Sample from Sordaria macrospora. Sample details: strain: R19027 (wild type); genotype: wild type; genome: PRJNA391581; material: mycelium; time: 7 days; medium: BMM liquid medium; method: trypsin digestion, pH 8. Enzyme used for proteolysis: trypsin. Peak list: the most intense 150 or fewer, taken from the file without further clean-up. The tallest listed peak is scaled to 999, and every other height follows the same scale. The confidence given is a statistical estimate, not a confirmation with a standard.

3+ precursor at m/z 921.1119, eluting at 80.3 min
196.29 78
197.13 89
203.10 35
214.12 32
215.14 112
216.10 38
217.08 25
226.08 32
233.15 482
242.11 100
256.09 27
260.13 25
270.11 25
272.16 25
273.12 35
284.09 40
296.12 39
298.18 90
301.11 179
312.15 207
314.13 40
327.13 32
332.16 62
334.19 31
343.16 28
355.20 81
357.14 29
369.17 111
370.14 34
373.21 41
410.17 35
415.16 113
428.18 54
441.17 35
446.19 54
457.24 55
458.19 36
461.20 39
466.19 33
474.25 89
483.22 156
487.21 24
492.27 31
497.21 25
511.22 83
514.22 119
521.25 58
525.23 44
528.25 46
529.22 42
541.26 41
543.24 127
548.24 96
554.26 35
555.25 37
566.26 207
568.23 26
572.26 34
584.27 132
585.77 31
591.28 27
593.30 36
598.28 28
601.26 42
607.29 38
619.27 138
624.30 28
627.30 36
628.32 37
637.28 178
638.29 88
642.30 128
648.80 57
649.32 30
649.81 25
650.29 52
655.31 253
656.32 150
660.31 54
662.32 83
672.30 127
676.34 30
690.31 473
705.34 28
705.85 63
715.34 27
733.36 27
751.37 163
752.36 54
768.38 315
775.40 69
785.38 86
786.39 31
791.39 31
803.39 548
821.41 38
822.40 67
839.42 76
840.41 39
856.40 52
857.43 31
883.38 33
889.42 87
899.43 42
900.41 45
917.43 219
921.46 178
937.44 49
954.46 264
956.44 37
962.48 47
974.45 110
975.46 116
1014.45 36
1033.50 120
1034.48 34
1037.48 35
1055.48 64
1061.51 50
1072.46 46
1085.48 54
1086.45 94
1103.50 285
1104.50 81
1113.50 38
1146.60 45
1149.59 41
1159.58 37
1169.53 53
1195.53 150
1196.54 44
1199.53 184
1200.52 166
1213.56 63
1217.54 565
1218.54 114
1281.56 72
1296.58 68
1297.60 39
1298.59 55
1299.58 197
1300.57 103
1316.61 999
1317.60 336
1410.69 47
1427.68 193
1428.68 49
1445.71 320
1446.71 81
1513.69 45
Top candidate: FPSESAAINGENVPVDGNTAIADTGTTL (prob. 90%)
Modified residues: none | Precursor mass error: +1.8 ppm | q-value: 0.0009 | Specificity: one end was not made by the enzyme
Peaks accounted for: {"233.15": "y2", "334.19": "y3", "492.27": "y5", "607.29": "y6", "1445.71": "y15", "332.16": "b3", "461.20": "b4", "548.24": "b5", "619.27": "b6", "690.31": "b7", "803.39": "b8", "917.43": "b9", "974.45": "b10", "1103.50": "b11", "1217.54": "b12", "1316.61": "b13", "215.14": "y2-H2O", "373.21": "y4-H2O", "474.25": "y5-H2O", "660.31": "y7-H2O", "1427.68": "y15-H2O", "601.26": "b6-H2O", "672.30": "b7-H2O", "785.38": "b8-H2O", "899.43": "b9-H2O", "900.41": "b9-NH3", "956.44": "b10-H2O", "1085.48": "b11-H2O", "1199.53": "b12-H2O", "1200.52": "b12-NH3", "1298.59": "b13-H2O", "1299.58": "b13-NH3", "591.28": "a6", "662.32": "a7", "775.40": "a8", "197.13": "int(VP)", "203.10": "int(TT)", "214.12": "int(NV)", "216.10": "int(NT)", "217.08": "int(SE)", "242.11": "int(TGT-H2O)", "260.13": "int(TGT)", "273.12": "int(GNT)", "296.12": "int(PSE-H2O)", "301.11": "int(NGE)", "312.15": "int(PVD)", "314.13": "int(PSE)", "343.16": "int(ENV)", "369.17": "int(PVDG)", "415.16": "int(NGEN)", "483.22": "int(PVDGN)", "543.24": "int(PSESAA)", "584.27": "int(PVDGNT)", "1104.50": "b11 isotope", "1218.54": "b12 isotope", "1428.68": "y15-H2O isotope", "1446.71": "y15 isotope"}